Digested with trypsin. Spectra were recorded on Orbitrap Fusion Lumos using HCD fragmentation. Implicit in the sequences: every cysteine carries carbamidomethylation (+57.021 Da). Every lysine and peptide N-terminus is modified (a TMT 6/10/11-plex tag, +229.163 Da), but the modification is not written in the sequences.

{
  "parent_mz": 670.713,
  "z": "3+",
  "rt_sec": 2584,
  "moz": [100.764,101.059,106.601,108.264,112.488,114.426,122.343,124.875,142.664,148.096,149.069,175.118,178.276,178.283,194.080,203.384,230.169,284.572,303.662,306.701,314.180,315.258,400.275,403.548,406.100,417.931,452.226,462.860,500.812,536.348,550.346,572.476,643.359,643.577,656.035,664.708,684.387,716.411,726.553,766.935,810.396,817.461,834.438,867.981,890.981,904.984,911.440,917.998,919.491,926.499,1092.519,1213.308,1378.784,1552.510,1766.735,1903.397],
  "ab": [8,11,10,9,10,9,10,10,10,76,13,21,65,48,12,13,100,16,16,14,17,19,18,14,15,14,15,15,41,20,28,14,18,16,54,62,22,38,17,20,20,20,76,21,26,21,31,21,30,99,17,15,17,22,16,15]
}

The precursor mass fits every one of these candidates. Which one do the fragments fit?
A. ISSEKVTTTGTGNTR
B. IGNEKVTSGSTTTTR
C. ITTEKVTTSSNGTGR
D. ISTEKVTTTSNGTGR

B, namely IGNEKVTSGSTTTTR.

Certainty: 0.99
Peak annotations: 175.118 -> y1, 230.169 -> tag ion, 315.258 -> a1, 400.275 -> b2, 500.812 -> b5 2+, 550.346 -> b6 2+, 643.359 -> b4, 664.708 -> precursor-H2O 3+, 684.387 -> y11 2+, 716.411 -> b10 2+, 766.935 -> b11 2+, 810.396 -> y8, 817.461 -> b12 2+, 834.438 -> y14 2+, 867.981 -> b13 2+, 911.440 -> y9